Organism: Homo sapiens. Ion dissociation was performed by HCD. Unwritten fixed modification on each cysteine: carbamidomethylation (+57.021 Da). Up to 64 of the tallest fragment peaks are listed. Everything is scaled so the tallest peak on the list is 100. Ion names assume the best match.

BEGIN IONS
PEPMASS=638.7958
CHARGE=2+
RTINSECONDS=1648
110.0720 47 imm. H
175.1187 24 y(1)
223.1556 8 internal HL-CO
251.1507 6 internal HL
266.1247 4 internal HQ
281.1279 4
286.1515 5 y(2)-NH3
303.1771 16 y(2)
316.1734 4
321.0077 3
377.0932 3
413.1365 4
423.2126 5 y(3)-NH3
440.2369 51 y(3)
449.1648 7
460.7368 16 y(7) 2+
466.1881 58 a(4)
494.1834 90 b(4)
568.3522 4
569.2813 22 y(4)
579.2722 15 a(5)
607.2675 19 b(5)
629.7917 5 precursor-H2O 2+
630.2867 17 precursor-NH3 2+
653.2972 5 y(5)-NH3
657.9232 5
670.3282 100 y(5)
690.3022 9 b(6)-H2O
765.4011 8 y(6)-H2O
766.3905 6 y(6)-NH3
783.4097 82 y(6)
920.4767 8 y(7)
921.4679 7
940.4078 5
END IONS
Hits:
1. (-17.03)-QNMHLTEHQR, probability 0.99
Mods: cyclisation to pyroglutamate on the N-terminus; Theoretical neutral mass: 1275.5779 Da; Precursor mass error: -0.6 ppm; Source protein: Endothelial zinc finger protein induced by tumor necrosis factor alpha (ZNF71, Q9NQZ8); Position in protein: 281-290; Protein's organism: Homo sapiens; Observed mass: 1275.577 Da